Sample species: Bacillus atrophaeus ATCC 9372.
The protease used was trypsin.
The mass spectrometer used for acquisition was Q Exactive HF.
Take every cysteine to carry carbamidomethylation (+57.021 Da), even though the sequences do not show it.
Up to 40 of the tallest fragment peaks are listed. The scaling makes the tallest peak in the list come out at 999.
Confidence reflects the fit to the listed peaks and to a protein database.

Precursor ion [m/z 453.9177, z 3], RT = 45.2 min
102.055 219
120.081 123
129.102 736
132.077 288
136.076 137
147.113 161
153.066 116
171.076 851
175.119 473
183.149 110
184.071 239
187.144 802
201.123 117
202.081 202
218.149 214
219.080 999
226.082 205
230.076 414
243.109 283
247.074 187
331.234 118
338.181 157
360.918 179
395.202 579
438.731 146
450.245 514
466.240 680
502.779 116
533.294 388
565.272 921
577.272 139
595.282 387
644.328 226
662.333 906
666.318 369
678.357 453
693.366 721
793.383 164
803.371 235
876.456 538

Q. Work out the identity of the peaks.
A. 466.240 y4; 395.202 y3; 876.456 y8; 175.119 y1; 595.282 y5; 666.318 y6; 243.109 b2; 102.055 immonium E; 226.082 b2-NH3; 338.181 y2; 438.731 y8^2; 577.272 y5-H2O; 136.076 immonium Y; 502.779 y9^2

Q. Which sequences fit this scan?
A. NQIKPLAEAGYR
Confidence: 99%
Also possible: none
Probable co-eluting peptide: NDIDFQR, 2+, precursor 454.22. Ions: 230.076 b2; 450.245 y3; 565.272 y4; 678.357 y5; 793.383 y6